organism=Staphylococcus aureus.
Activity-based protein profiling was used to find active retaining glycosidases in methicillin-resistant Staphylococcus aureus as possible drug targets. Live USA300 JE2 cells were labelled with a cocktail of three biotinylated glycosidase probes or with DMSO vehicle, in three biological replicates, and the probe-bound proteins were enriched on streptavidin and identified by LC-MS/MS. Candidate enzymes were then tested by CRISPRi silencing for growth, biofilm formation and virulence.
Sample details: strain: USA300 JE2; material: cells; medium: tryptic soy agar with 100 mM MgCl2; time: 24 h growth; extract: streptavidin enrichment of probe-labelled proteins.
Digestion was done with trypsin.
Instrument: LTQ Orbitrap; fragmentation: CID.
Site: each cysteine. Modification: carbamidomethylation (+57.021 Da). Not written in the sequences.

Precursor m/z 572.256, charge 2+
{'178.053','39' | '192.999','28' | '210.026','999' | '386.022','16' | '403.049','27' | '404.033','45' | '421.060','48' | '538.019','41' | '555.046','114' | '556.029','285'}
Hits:
#1 FEMPYEEAK (60%)
#2 another sequence or form (40%)
Neutral mass: 1142.497 Da
Fragment matches: no ion series assigned